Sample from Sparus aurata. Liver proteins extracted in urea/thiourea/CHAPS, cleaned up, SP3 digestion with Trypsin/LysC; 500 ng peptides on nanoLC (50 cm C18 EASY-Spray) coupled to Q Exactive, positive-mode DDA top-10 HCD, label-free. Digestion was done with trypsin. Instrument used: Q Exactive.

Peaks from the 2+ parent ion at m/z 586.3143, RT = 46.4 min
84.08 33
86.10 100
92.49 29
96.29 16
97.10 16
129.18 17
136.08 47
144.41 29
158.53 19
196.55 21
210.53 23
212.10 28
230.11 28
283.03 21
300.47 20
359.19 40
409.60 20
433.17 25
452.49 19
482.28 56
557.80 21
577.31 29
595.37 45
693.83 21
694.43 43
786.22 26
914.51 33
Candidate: QEGYVLGLHR - fairly confident, 90%
Modifications: none | Molecular formula: C52H82N16O15 | Calculated mass: 1170.6146 Da | Error: -0.4 ppm | Intensity explained: 46% | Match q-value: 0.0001 | Protein: Fetuin B (LOC115591718, A0A671VS13) | Residues: 137-146 | Organism: Sparus aurata | Measured neutral mass: 1170.614 Da | Order taken from the database: Q1-E2, G3-Y4, G7-R10
Explained peaks:
Imm-L/I: 86.10
Imm-Y: 136.08
a2+: 230.11
y4+: 482.28
parent-H2O++: 577.31
y5+: 595.37
y6+: 694.43
y8+: 914.51